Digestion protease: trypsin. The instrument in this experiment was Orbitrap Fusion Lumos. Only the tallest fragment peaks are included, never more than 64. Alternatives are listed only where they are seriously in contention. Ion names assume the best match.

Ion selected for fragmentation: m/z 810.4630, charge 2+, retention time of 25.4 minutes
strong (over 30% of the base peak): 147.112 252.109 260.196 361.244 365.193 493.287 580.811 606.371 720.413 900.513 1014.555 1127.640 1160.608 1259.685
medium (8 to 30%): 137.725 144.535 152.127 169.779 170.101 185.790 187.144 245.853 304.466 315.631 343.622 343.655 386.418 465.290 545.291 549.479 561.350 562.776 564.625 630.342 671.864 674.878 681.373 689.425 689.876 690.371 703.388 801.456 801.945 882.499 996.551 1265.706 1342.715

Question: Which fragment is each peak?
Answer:
147.112  y(1)
260.196  y(2)
361.244  y(3)
900.513  y(9)
1014.555  y(10)
1127.640  y(11)
689.876  y(13) 2+
493.287  b(4)
606.371  b(5)
720.413  b(6)
545.291  b(10) 2+
1160.608  b(11)
580.811  b(11) 2+
1259.685  b(12)
630.342  b(12) 2+
882.499  y(9)-H2O
996.551  y(10)-H2O
703.388  b(6)-NH3
1342.715  b(13)-H2O
671.864  b(13)-H2O 2+
465.290  a(4)
801.456  precursor-H2O 2+
801.945  precursor-NH3 2+
252.109  NH internal
365.193  LNH internal
690.371  y(13) 2+ M+1

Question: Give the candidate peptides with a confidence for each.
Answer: KLNHINPNTGAVTIK
Conf.: 99%

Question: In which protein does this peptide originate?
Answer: Glyoxalase/bleomycin resistance protein/dioxygenase (Fjoh_3191, A5FF04), residues 83 to 97.

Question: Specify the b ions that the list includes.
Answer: b4, b5, b6, b10, b11 and b12.